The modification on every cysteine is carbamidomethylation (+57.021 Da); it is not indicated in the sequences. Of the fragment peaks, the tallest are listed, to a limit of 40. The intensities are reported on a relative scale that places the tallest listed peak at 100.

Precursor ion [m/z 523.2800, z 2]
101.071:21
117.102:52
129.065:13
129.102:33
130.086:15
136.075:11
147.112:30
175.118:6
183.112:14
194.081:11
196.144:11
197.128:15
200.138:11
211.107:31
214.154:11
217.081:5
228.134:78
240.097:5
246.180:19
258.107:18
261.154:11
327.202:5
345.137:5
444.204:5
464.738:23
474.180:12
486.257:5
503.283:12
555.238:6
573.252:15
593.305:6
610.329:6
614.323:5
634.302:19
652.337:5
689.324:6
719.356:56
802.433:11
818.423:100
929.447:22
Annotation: 147.11 is y1 +K | 246.18 is y2 +V | 503.28 is y4 +QE | 719.36 is y6 +SE | 818.42 is y7 +V | 228.13 is b2 +VQ | 327.20 is b3 +V | 129.10 is y1-H2O | 130.09 is y1-NH3 | 486.26 is y4-NH3 | 929.45 is y8-NH3 | 464.74 is y8-H2O++ | 211.11 is b2-NH3 | 200.14 is a2 | 217.08 is int(SE) | 240.10 is int(EQ-H2O) | 258.11 is int(EQ) | 345.14 is int(SEQ) | 444.20 is int(QVSE) | 474.18 is int(SEQE) | 101.07 is imm. Q
Best hit: VQVSEQEVK
Confidence: high
Alternative assignments: none close
Modified residues: none | Calculated monoisotopic mass: 1044.5451 Da | Precursor error: +0.3 ppm | Explained intensity: 68% | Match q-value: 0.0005 | Neutral mass: 1044.545 Da

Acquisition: Enzyme: trypsin. Instrument: Q Exactive (fragmentation by HCD).